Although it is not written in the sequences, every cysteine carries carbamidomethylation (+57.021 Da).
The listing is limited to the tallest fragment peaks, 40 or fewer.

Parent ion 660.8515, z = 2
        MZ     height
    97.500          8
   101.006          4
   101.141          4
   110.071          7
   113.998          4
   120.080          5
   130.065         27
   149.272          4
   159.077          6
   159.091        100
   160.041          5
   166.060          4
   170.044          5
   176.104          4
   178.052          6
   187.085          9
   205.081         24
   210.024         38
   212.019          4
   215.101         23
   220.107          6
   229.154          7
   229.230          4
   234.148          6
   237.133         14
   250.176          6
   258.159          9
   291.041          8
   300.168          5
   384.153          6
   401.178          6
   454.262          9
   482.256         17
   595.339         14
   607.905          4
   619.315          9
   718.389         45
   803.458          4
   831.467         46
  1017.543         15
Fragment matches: 110.071 [immonium H], 159.091 [immonium W], 205.081 [y2], 215.101 [int(VD)], 237.133 [b2], 300.168 [int(IW)], 401.178 [int(WVD)], 482.256 [int(PDLGV)], 595.339 [int(PDLGVI)], 619.315 [b6], 718.389 [b7], 831.467 [b8], 1017.543 [b9]
Candidate sequences:
1. VHPDLGVIWVDA | 99%
Precursor mass error: +0.8 ppm
Matched intensity: 61%
From protein: Arginase-1 (ARG1, P05089)
Protein positions: 114-125
Species: Homo sapiens
Specificity: one end was not made by the enzyme

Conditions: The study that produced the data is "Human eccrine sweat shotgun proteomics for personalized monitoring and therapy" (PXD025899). Biological source: Homo sapiens. Sample conditions: run type: pooled QC. Digestion protease: trypsin. Instrument = Q Exactive Plus; fragmentation = HCD.